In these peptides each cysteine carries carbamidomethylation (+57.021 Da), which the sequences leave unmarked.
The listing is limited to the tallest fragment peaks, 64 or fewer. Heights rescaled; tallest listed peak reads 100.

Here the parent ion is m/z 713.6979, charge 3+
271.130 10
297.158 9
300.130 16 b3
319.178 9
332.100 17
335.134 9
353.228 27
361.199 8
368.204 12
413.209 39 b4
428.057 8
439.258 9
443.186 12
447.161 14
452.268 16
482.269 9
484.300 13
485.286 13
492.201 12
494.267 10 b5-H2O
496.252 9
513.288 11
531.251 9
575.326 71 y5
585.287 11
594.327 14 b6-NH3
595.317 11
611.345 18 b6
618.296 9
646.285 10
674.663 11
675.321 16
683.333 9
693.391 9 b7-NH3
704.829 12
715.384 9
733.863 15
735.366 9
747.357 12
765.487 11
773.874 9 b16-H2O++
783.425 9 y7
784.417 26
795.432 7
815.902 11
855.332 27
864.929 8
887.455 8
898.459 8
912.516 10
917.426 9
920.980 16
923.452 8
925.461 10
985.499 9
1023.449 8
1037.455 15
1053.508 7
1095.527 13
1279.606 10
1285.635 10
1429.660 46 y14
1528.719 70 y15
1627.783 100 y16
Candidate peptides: {"NANLVVVM[Oxidation]GGNAAEAHPVGFR": 0.90}
Mods: oxidation on M8
Molecular formula: C92H147N29O28S
Calculated mass: 2138.0691 Da
Explained intensity: 41%
Source protein: Formate dehydrogenase-O major subunit (fdoG, P32176)
Organism: Escherichia coli

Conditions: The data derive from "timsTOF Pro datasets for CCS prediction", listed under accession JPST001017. Sample organism: Escherichia coli. Enzyme: trypsin. Measurements were performed with timsTOF Pro as the instrument.